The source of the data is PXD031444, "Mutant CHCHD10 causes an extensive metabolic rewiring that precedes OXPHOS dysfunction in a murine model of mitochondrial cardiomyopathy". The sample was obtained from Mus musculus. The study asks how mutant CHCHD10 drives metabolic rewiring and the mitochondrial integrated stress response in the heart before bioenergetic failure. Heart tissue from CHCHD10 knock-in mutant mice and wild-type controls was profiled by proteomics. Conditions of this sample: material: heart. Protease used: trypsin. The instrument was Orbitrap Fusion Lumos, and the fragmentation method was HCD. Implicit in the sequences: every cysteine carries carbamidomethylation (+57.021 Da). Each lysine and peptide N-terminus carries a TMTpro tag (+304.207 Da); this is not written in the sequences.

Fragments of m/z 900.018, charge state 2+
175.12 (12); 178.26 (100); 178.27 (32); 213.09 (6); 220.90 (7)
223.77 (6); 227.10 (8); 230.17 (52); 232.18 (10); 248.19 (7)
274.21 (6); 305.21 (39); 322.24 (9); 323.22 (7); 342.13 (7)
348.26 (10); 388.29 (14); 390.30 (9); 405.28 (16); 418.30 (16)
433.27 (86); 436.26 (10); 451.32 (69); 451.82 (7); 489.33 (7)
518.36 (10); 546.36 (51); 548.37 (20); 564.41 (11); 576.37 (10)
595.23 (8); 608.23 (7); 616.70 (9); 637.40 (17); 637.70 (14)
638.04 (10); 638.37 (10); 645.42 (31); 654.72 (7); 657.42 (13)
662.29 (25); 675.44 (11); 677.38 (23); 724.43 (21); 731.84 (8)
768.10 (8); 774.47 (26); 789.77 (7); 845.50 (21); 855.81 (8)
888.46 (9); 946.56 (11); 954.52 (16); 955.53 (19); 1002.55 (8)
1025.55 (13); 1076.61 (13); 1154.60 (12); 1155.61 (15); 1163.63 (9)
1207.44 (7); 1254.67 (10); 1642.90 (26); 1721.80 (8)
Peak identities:
* 451.32 = y1
* 637.40 = y2
* 724.43 = y3
* 954.52 = y5
* 1025.55 = y6
* 1154.60 = y7
* 433.27 = b1
* 546.36 = b2
* 645.42 = b3
* 774.47 = b4
* 845.50 = b5
* 946.56 = b6
* 405.28 = a1
* 518.36 = a2
* 305.21 = intact tag
* 955.53 = y5 13C
* 1155.61 = y7 13C
What it could be: {"QIVEATESWK": "99%"}
Chemical formula: C69[13C]14H133N15[15N]4O24
Calculated monoisotopic mass: 1798.0122 Da
Matched intensity: 43%
Backbone bonds with an ion: 9 of 9
Protein's organism: Mus musculus
Stretches of unproven order: none